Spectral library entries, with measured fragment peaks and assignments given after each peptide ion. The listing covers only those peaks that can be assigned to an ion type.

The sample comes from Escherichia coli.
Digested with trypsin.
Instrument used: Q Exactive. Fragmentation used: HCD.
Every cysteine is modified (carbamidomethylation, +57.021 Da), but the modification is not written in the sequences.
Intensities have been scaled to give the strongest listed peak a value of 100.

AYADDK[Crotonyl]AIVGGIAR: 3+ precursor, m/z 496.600
136.076, 60 [immonium Y]
157.134, 16 [int(AI-CO)]
158.093, 9 [y1-NH3]
175.119, 47 [y1]
185.129, 9 [int(AI)]
207.113, 35 [a2]
229.131, 10 [y2-NH3]
235.106, 15 [b2]
383.192, 11 [int(DK[Crotonyl]A)]
416.261, 16 [y4]
473.283, 100 [y5]
498.220, 12 [int(ADDK[Crotonyl])]
572.352, 69 [y6]
685.437, 20 [y7]
732.318, 11 [b6]
756.475, 12 [y8]
803.358, 10 [b7]
Confidence: near certain, 99%

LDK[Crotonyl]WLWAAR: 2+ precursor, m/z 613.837
158.092, 9 [y1-NH3]
159.092, 19 [immonium W]
175.119, 67 [y1]
201.124, 25 [a2]
229.119, 9 [b2]
246.158, 13 [y2]
300.170, 14 [y3-NH3]
312.155, 27 [int(DK[Crotonyl])]
317.193, 32 [y3]
355.213, 20 [int(K[Crotonyl]W-CO)]
383.209, 10 [int(K[Crotonyl]W)]
425.239, 51 [b3]
486.248, 9 [y4-NH3]
498.232, 10 [int(DK[Crotonyl]W)]
503.273, 79 [y4]
611.322, 9 [b4]
616.357, 100 [y5]
802.437, 98 [y6]
998.558, 29 [y7]
1113.583, 20 [y8]
Confidence: near certain, 99%

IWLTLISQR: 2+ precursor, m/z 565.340
159.092, 29 [immonium W]
175.119, 68 [y1]
272.176, 49 [a2]
300.171, 53 [b2]
390.209, 13 [y3]
503.297, 22 [y4]
616.378, 21 [y5]
717.426, 65 [y6]
830.510, 100 [y7]
1016.590, 15 [y8]
Confidence: near certain, 99%